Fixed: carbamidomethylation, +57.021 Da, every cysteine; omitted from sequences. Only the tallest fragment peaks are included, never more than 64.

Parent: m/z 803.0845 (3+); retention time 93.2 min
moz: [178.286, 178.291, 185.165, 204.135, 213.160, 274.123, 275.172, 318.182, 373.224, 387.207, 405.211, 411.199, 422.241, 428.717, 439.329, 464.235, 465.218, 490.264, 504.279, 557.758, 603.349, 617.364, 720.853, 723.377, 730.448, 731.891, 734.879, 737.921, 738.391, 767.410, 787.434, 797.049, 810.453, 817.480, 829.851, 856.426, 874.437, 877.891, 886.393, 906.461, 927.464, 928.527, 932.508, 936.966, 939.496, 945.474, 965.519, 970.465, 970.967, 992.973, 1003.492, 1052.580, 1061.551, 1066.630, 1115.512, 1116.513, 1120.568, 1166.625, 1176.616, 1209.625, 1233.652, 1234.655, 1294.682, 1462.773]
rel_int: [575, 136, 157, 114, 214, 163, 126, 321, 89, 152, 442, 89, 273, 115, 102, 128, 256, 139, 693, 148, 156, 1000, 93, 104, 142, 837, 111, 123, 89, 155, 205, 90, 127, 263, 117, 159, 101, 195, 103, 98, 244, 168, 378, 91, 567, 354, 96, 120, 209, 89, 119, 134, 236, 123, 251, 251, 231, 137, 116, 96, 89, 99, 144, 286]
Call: LCLVTDATAPAGANIEQFIFAGK
Conf.: firm, 99%
PTMs: only the fixed ones | Monoisotopic mass: 2406.2253 Da | Matched intensity: 35% | Bond coverage: 12 of 22 | From protein: N-acetylglucosamine-6-phosphate deacetylase (nagA, P0AF19) | Measured neutral mass: 2406.232 Da | Residues whose order the peaks leave open: L1-C2, V4-T8, P10-A11, G12-A13, Q17-I19, G22-K23
Marked peaks: 204.135 [y2], 274.123 [b2], 275.172 [y3], 387.207 [b3], 405.211 [y4-NH3], 411.199 [internal PAGAN], 422.241 [y4], 723.377 [y14-NH3²⁺], 731.891 [y14²⁺], 767.410 [y15²⁺], 810.453 [y7], 856.426 [b8-H2O], 874.437 [b8], 927.464 [b9-H2O], 939.496 [y8], 945.474 [b9], 1052.580 [y9], 1166.625 [y10], 1294.682 [y12], 1462.773 [y14]

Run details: Organism(s): Escherichia coli. Proteolytic enzyme: trypsin. Data were collected with HCD fragmentation on Orbitrap Fusion Lumos.